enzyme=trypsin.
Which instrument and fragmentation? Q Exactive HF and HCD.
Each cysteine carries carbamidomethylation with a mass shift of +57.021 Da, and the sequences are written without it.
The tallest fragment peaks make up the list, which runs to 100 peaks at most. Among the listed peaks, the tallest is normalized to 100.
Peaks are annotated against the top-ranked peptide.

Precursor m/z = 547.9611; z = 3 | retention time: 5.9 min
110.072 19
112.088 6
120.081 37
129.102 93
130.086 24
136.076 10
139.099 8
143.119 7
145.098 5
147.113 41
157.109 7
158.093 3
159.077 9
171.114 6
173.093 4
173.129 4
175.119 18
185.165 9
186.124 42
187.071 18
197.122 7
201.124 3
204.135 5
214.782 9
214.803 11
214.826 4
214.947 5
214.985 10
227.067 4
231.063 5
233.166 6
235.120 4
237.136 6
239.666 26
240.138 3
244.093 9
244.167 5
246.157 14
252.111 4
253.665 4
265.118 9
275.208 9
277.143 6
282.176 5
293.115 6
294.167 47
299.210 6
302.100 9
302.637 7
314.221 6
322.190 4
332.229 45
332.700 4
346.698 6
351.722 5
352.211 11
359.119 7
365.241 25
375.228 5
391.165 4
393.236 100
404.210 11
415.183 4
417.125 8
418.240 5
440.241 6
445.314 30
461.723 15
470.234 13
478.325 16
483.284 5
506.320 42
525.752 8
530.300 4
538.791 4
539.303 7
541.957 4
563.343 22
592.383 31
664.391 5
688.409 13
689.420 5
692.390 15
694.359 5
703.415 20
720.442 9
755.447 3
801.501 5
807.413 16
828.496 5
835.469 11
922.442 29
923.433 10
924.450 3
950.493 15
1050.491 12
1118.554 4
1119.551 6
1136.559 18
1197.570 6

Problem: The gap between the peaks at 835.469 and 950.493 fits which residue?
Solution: Here the gap is 115.024, a match for aspartate (D) with its residue mass of 115.027.

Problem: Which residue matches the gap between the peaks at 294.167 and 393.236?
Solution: A gap of 99.069 fits valine (V), residue mass 99.068.

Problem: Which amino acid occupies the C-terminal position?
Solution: Lysine, symbol K.

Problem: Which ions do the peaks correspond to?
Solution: 393.24 = b3; 129.10 = y1-H2O; 294.17 = b2; 332.23 = y3; 186.12 = int(GK); 506.32 = b4; 147.11 = y1; 120.08 = immonium F; 592.38 = y5; 445.31 = y4; 922.44 = b8; 365.24 = a3; 130.09 = y1-NH3; 563.34 = b5; 703.42 = y6-NH3; 110.07 = immonium H; 1136.56 = y10; 187.07 = int(GE); 478.33 = a4; 807.41 = b7; 461.72 = b8++; 692.39 = b6; 950.49 = y8; 1050.49 = b9; 352.21 = y6-NH3++; 404.21 = b7++; 835.47 = y7; 720.44 = y6; 275.21 = y2; 302.10 = int(GED); 159.08 = int(GE-CO); 244.09 = int(DQ); 525.75 = b9++; 417.13 = int(GEDD); 359.12 = int(DDQ); 197.12 = b3++; 143.12 = int(IG-CO); 299.21 = int(IGK); 346.70 = b6++; 171.11 = int(IG); 112.09 = immonium R-NH3; 237.14 = int(HV); 1197.57 = b10; 314.22 = y3-H2O; 277.14 = b2-NH3; 664.39 = a6; 282.18 = b5++; 231.06 = int(DD); 375.23 = b3-H2O; 418.24 = y7++; 253.67 = b4++; 391.17 = int(DQF); 541.96 = precursor-H2O+++; 1118.55 = y10-H2O; 415.18 = int(IGED)

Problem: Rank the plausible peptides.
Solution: RHVIGEDDQFIGKK [very strong]